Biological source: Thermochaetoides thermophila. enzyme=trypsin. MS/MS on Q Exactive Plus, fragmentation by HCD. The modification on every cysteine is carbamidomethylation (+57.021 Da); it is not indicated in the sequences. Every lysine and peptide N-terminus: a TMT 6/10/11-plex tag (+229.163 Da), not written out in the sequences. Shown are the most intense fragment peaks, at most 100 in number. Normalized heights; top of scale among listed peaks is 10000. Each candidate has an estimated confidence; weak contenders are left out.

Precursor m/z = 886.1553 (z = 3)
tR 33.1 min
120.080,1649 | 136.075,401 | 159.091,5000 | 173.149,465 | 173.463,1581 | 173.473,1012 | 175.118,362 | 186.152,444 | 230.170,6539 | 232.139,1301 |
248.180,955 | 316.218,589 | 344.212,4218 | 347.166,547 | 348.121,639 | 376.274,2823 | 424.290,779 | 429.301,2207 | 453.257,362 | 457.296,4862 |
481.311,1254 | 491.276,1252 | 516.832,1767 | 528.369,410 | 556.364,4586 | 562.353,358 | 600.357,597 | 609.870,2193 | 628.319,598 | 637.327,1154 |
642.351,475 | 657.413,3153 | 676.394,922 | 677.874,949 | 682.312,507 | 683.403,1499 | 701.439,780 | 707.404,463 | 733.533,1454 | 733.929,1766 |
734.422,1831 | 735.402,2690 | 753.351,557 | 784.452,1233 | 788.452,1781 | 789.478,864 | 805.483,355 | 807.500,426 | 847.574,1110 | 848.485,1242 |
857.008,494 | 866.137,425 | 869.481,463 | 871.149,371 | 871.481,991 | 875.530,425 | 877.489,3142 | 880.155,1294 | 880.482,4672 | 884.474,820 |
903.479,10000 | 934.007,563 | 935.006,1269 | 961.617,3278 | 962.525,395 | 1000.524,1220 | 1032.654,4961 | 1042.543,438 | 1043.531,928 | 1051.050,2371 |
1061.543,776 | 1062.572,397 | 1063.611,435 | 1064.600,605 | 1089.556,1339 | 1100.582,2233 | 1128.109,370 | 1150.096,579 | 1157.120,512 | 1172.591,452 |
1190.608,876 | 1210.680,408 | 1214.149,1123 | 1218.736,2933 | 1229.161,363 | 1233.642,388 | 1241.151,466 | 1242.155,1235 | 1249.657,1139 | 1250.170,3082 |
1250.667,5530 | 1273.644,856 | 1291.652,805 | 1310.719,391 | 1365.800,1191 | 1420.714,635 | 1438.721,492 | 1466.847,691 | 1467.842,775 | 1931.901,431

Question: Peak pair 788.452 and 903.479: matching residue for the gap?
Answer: The residue matching the gap of 115.027 is aspartate (D), residue mass 115.027.

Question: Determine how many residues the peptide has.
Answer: Its length is 16 residues.

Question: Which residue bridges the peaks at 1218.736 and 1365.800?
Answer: The interval measures 147.064 and matches phenylalanine (F), residue mass 147.068.

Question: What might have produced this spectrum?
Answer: NIVTMDWTTFWANNKK
Certainty: confident

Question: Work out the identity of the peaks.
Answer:
- imm. F, 120.080
- imm. W, 159.091
- whole tag, 230.170
- a1, 316.218
- b1, 344.212
- TMD internal, 348.121
- y1, 376.274
- y3++, 424.290
- a2, 429.301
- b2, 457.296
- y4++, 481.311
- y5++, 516.832
- a3, 528.369
- b3, 556.364
- y6++, 609.870
- b4, 657.413
- y7++, 683.403
- y2, 733.533
- y8++, 733.929
- y9++, 784.452
- b5, 788.452
- y3, 847.574
- y10++, 877.489
- precursor-H2O+++, 880.155
- precursor-NH3+++, 880.482
- b6, 903.479
- y11++, 935.006
- y4, 961.617
- y12++, 1000.524
- y5, 1032.654
- y13-NH3++, 1042.543
- y13++, 1051.050
- b7, 1089.556
- y14++, 1100.582
- y15++, 1157.120
- b8-H2O, 1172.591
- b8, 1190.608
- y6, 1218.736
- b9-H2O, 1273.644
- b9, 1291.652
- y7, 1365.800
- b10-H2O, 1420.714
- b10, 1438.721
- y8, 1466.847
- y8 isotope, 1467.842

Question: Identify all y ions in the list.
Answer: y1, y2, y3, y4, y5, y6, y7, y8, y9, y10, y11, y12, y13, y14 and y15.